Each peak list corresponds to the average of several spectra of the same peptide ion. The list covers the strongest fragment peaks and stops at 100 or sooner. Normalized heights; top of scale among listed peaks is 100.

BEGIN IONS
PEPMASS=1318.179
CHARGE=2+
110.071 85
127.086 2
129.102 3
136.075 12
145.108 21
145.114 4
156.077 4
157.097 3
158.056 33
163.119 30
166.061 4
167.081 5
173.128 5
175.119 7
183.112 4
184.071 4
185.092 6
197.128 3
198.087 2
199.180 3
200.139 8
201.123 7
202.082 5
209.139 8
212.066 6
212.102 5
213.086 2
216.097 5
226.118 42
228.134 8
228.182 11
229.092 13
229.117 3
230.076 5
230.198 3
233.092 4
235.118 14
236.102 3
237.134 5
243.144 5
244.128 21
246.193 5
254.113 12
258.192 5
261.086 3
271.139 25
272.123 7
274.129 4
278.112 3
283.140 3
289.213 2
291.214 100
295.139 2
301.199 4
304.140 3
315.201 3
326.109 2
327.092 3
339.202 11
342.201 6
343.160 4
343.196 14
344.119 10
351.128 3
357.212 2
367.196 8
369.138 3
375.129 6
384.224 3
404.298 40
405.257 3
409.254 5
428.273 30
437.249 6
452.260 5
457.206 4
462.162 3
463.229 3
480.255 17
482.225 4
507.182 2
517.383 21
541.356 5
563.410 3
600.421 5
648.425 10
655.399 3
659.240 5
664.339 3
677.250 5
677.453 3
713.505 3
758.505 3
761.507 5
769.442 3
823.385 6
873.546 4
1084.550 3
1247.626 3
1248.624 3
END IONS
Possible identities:
1. [iTRAQ4plex]-IIDK[iTRAQ4plex]NINNEIQNDIFC[Carbamidomethyl]NNR | 0.60
2. anything else | 0.40
Annotated peaks:
145.108 → whole tag
175.119 → y1+
823.385 → y6+
258.192 → b1+
230.198 → a1+
758.505 → b4+

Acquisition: Derived from Plasmodium falciparum. Fragmentation by HCD.